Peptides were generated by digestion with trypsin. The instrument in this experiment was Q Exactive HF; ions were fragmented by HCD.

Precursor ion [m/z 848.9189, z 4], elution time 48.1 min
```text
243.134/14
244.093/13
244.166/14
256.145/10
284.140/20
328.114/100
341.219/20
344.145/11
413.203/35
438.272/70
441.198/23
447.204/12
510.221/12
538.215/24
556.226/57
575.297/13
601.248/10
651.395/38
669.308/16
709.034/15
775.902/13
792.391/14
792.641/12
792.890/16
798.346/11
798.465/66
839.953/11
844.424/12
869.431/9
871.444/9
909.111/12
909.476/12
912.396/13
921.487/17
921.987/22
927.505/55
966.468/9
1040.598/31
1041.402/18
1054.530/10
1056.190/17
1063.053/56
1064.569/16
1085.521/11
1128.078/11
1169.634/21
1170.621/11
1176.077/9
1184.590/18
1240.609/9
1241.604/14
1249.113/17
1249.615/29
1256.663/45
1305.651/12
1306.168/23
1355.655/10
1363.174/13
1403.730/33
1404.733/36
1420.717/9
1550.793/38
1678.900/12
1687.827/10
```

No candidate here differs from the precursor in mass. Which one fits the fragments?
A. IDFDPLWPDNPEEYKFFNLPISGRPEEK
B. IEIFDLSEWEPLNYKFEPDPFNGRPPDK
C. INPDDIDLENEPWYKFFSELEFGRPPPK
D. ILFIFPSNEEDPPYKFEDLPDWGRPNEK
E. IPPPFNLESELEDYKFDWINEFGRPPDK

C (INPDDIDLENEPWYKFFSELEFGRPPPK).

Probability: 99%
Peak assignments: 328.11 = int. PDD, 438.27 = y4, 798.47 = y7, 556.23 = int. PDDID, 1063.05 = y17^2+, 927.51 = y8, 1256.66 = y11, 651.40 = y6, 1550.79 = y13, 1404.73 = y12 M+1, 1403.73 = y12, 1040.60 = y9, 1249.62 = y20^2+ M+1, 538.22 = b5-NH3, 441.20 = int. PDDI, 921.99 = y15^2+ M+1, 1169.63 = y10, 284.14 = int. PW, 341.22 = y3, 1184.59 = y19^2+, 921.49 = y15^2+, 1249.11 = y20^2+, 669.31 = int. PDDIDL, 709.03 = y17^3+, 244.17 = y2, 243.13 = int. LE, 244.09 = int. EN, 1363.17 = y22^2+, 775.90 = y13^2+, 575.30 = int. PWYK, 1305.65 = y21^2+, 844.42 = parent-H2O^4+, 909.11 = y22^3+, 447.20 = int. PWY, 1678.90 = y14, 839.95 = y14^2+, 344.15 = int. DDI, 256.15 = int. PW-CO, 1054.53 = y17-NH3^2+, 1240.61 = y20-NH3^2+, 1176.08 = y19-NH3^2+, 869.43 = int. PWYKFF